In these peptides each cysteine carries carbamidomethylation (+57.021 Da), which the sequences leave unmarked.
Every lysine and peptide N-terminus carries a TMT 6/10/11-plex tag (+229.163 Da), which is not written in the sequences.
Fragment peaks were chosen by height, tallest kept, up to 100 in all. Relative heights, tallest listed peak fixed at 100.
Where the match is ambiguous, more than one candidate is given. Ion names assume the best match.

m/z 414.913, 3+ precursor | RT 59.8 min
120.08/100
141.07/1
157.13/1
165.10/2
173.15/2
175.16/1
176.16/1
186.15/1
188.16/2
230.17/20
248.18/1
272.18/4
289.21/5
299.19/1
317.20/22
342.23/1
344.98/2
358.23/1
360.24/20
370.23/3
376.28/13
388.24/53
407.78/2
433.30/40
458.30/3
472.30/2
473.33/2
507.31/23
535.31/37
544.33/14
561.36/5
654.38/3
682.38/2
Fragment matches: 120.08 imm(F) | 230.17 cleaved tag | 289.21 a1+ | 317.20 b1+ | 360.24 a2+ | 370.23 b2-H2O+ | 376.28 y1+ | 388.24 b2+ | 433.30 y2+ | 507.31 a3+ | 535.31 b3+ | 544.33 y3-NH3+ | 561.36 y3+ | 654.38 a4+ | 682.38 b4+
Candidates:
- SAFFQGK (confidence 99%)
Modified residues: only the fixed ones
Formula: C53[13C]8H93N11[15N]2O14
Theoretical neutral mass: 1241.7174 Da
Intensity explained: 92%
Cleavages seen: 6 of 6
Species: Mus musculus
Residues the ladder does not order: none

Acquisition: The sample material stems from Mus musculus. The sample: material: liver. Cleavage enzyme: trypsin. The spectra were recorded on Q Exactive HF.